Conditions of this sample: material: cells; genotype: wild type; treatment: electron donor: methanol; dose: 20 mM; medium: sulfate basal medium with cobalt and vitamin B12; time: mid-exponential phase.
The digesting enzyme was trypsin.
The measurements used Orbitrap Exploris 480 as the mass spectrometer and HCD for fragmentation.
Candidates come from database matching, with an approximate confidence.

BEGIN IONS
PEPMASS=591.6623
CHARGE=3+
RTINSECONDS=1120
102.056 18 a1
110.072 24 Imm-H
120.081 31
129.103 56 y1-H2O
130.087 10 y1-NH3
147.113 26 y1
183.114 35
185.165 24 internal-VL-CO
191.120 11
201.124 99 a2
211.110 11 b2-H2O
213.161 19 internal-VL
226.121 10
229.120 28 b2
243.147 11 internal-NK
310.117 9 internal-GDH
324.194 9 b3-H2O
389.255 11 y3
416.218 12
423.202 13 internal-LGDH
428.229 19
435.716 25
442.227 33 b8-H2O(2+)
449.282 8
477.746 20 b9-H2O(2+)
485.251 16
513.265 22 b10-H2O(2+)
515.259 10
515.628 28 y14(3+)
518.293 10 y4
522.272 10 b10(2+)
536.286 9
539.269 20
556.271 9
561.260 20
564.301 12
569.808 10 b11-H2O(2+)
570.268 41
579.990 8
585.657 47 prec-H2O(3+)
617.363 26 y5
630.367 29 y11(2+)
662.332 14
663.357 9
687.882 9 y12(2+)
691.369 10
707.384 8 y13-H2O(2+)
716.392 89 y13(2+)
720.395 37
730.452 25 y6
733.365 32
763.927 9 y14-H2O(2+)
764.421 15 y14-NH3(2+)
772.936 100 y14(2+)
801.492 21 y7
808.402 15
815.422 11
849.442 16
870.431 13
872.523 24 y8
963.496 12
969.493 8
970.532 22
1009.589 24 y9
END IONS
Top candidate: EVLGDHLHAALVENKK
Reliability: almost certain, 99%
Other possibilities: n/a
Theoretical neutral mass: 1771.9581 Da
Intensity explained: 65%
Backbone bonds with an ion: 12 of 15
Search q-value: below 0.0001
Protein match: Glutamine synthetase (C3Y92_17390, A0A4P6HRP6)
Position in protein: 408-423
Neutral mass: 1771.965 Da
Order not fixed by the main ion series: E1-V2, H6-L7, N14-K15